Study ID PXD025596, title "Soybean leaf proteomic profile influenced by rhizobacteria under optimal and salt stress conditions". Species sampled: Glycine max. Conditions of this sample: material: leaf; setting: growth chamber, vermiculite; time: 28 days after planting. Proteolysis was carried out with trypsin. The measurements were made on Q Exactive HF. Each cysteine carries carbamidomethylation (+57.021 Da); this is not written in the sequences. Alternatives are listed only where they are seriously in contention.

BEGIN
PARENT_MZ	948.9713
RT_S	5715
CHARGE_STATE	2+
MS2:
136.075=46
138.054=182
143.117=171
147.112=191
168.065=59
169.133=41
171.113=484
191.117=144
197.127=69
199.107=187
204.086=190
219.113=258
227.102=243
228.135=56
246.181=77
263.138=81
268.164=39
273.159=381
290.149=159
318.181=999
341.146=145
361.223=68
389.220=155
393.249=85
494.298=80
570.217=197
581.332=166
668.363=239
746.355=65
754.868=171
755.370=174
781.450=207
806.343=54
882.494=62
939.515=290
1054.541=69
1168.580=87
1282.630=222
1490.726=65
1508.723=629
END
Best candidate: VAFAPENNDGTLSSTFVK
Match confidence: 0.99
Next best: none
Modified residues: none; Calculated monoisotopic mass: 1895.9265 Da; Precursor error: +0.8 ppm; Share of listed intensity explained: 84%; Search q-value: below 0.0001; Protein: FAS1 domain-containing protein (LOC100814766, I1KYK0); Organism: Glycine max
Fragment matches:
m/z 147.112: y1
m/z 246.181: y2
m/z 393.249: y3
m/z 494.298: y4
m/z 581.332: y5
m/z 668.363: y6
m/z 781.450: y7
m/z 882.494: y8
m/z 939.515: y9
m/z 1054.541: y10
m/z 1168.580: y11
m/z 1282.630: y12
m/z 1508.723: y14
m/z 754.868: y14^2+
m/z 171.113: b2
m/z 318.181: b3
m/z 389.220: b4
m/z 1490.726: y14-H2O
m/z 746.355: y14-NH3^2+
m/z 143.117: a2
m/z 361.223: a4
m/z 191.117: int(AF-CO)
m/z 199.107: int(PE-CO)
m/z 219.113: int(AF)
m/z 227.102: int(PE)
m/z 290.149: int(AFA)
m/z 341.146: int(PEN)
m/z 570.217: int(PENND)
m/z 755.370: y14^2+ isotope